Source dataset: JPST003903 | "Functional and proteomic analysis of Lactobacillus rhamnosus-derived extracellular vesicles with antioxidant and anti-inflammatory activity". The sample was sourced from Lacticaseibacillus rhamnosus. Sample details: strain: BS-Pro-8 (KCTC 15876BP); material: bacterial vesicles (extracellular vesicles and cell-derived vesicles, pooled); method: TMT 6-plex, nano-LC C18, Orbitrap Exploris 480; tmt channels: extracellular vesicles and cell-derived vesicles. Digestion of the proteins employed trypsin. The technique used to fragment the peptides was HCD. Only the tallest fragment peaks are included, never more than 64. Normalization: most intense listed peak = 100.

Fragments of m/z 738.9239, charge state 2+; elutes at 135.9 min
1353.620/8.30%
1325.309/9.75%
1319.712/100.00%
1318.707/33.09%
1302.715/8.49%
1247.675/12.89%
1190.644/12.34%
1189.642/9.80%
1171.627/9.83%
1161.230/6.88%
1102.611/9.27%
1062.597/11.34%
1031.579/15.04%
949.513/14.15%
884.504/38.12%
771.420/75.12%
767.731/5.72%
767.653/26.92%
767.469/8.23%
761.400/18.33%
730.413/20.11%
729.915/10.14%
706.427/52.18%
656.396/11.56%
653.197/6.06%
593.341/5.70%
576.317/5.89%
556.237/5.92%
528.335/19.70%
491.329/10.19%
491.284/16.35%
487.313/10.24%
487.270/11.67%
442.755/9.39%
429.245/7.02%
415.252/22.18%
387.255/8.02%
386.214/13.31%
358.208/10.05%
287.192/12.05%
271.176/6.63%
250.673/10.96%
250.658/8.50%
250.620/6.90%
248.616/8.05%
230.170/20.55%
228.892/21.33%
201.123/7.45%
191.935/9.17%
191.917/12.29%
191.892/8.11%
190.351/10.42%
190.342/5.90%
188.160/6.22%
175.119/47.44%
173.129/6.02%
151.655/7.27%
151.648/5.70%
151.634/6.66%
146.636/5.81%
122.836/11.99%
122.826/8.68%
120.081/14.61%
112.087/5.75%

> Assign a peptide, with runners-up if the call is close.
(+229.16)-GQIQDIFASLR
Confidence in the match: very strong, 99%

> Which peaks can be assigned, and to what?
112.09 → Imm-R-NH3
120.08 → Imm-F
173.13 → SL-CO internal
175.12 → y1
201.12 → SL internal
230.17 → whole tag
271.18 → y2-NH3
287.19 → b1
358.21 → y3-NH3
387.26 → a2
415.25 → b2
429.25 → y4-NH3
528.34 → b3
576.32 → y5-NH3
593.34 → y5
656.40 → b4
706.43 → y6
729.92 → precursor-H2O^2+
730.41 → precursor-NH3^2+
771.42 → b5
884.50 → b6
949.51 → y8
1031.58 → b7
1062.60 → y9
1102.61 → b8
1171.63 → b9-H2O
1189.64 → b9
1190.64 → y10
1302.72 → b10